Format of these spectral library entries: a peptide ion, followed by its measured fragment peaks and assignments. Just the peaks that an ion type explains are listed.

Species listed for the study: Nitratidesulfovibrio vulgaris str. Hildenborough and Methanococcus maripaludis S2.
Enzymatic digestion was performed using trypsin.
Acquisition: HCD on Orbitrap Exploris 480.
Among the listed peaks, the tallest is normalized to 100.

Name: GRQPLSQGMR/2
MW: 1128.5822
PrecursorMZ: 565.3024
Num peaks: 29
101.07 14 Q immonium
104.05 7 M immonium
112.09 9 R-NH3 immonium
158.09 14 y1-NH3
175.12 72 y1
197.10 33 b2-NH3
214.13 39 b2
289.14 9 y2-NH3
314.20 6 a3
325.16 15 b3-NH3
342.19 24 b3
346.15 9 y3-NH3
363.18 9 y3
394.71 9 y7^2
449.73 14 y8-H2O^2
524.33 6 a5
552.33 16 b5
556.30 18 precursor-H2O^2
578.28 22 y5
639.36 10 b6
691.36 9 y6
767.42 12 b7
771.38 6 y7-NH3
788.41 100 y7
824.44 17 b8
898.46 7 y8-H2O
916.47 51 y8
927.49 17 a9
955.48 19 b9
Posterior probability: 0.99

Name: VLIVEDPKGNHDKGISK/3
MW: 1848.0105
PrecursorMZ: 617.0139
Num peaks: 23
110.07 9 H immonium
129.10 15 y1-H2O
147.11 8 y1
185.17 74 a2
213.16 66 b2
326.24 13 b3
404.25 8 y4
438.21 9 int. HDKG
532.35 11 y5
546.30 12 y15^3
581.83 11 y11-H2O^2
590.83 100 y11^2
648.34 15 y12^2
703.86 12 y13-H2O^2
712.86 42 y13^2
753.89 9 y14-NH3^2
762.40 82 y14^2
809.93 8 y15-H2O^2
810.43 12 y15-NH3^2
818.94 89 y15^2
875.49 13 y16^2
955.50 10 y9
1180.65 11 y11
Posterior probability: 0.99

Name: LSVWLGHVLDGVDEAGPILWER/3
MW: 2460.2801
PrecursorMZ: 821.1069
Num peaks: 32
102.06 10 E immonium
110.07 9 H immonium
159.09 13 W immonium
173.13 7 a2
175.12 17 y1
183.15 17 int. PI-CO
201.12 17 b2
211.15 8 int. PI
229.12 7 int. LD
245.08 20 int. DE
282.18 12 b3-H2O
304.16 11 y2
316.12 8 int. DEA
407.24 28 y6^2
486.27 7 b4
490.24 28 y3
589.32 7 b11^2
603.33 40 y4
696.37 9 b13^2
716.42 9 y5
813.47 59 y6
870.49 100 y7
892.51 16 b8
941.53 46 y8
1005.59 11 b9
1070.58 14 y9
1072.55 7 y19-H2O^2
1120.62 11 b10
1177.64 19 b11
1185.59 34 y10
1276.72 12 b12
1391.73 11 b13
Posterior probability: 0.99